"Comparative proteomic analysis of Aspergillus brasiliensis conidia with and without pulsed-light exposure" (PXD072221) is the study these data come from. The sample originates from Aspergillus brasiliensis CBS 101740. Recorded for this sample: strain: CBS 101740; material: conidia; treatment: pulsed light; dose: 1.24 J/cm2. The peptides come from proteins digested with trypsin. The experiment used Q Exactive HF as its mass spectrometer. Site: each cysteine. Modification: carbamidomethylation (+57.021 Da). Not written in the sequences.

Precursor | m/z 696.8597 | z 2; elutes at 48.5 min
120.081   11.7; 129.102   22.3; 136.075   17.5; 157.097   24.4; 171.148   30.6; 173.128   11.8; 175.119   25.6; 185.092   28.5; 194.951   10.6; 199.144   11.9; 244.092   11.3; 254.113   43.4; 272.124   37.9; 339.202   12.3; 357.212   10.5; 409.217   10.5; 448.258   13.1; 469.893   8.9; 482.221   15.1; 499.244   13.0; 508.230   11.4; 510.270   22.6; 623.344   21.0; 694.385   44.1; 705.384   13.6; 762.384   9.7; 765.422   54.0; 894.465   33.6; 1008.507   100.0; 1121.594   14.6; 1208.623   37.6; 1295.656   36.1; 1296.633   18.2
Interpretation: PSSINEAAITSFR
Posterior probability: 99%
Mods: none | Monoisotopic mass: 1391.7045 Da | Error: +0.3 ppm | Matched intensity: 76% | Backbone bonds with an ion: 11 of 12 | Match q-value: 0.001 | Source protein: Phosphatidylserine decarboxylase (ASPBRDRAFT_49221, A0A1L9U396) | Position in protein: 123-135 | Taxon: Aspergillus brasiliensis | Observed mass: 1391.705 Da | Order not shown by the fragments: S11-F12
Ions assigned:
175.119 → y1
409.217 → y3
510.270 → y4
623.344 → y5
694.385 → y6
765.422 → y7
894.465 → y8
1008.507 → y9
1121.594 → y10
1208.623 → y11
1295.656 → y12
185.092 → b2
272.124 → b3
499.244 → b5
254.113 → b3-H2O
482.221 → b5-NH3
157.097 → a2
244.092 → int NE
357.212 → int AAIT
120.081 → imm(F)